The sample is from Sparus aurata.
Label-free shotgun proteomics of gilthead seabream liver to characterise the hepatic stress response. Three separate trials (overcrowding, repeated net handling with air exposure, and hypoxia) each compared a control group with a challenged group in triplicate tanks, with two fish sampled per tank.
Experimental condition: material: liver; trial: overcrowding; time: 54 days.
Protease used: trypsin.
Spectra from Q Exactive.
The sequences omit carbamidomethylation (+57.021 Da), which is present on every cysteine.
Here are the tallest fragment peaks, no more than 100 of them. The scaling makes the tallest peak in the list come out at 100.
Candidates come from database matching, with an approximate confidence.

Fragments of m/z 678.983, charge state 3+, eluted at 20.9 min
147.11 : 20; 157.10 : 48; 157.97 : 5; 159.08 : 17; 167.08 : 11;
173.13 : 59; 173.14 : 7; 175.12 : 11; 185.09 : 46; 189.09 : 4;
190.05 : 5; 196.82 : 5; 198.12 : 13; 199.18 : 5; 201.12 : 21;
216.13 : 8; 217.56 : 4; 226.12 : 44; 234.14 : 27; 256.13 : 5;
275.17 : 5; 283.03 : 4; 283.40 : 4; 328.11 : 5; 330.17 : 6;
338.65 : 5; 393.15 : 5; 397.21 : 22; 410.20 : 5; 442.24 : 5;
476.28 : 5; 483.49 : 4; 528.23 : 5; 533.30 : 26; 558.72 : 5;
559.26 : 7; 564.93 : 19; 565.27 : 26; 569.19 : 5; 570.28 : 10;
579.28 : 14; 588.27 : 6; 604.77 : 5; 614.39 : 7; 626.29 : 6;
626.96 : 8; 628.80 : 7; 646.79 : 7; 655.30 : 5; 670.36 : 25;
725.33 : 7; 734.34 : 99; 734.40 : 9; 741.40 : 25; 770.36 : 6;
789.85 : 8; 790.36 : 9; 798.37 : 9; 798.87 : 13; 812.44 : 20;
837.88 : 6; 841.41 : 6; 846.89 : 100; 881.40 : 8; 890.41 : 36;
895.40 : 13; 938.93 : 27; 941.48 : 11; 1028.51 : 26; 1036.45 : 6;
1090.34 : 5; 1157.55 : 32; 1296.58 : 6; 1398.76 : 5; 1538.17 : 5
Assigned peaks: y1 = 147.11, b2 = 159.08, y2-H2O = 216.13, y2 = 234.14, b3 = 256.13, y3 = 397.21, int PSPQ = 410.20, y17(3+) = 626.29, y13-H2O(2+) = 725.33, y13(2+) = 734.34, y7 = 770.36, y14-NH3(2+) = 789.85, y14-NH3(2+) isotope = 790.36, y14(2+) = 798.37, y14(2+) isotope = 798.87, y15-H2O(2+) = 837.88, y8 = 841.41, y15(2+) = 846.89, y16-H2O(2+) = 881.40, y16(2+) = 890.41, y17(2+) = 938.93
Best candidate: ASPSPQPDREEASQSAYSK
Confidence in the match: 99%
Modifications: none; Monoisotopic mass: 2033.9290 Da; Explained intensity: 39%; Protein: Lysine-specific demethylase (KDM3B, A0A671VC46); Organism: Sparus aurata; Measured neutral mass: 2033.927 Da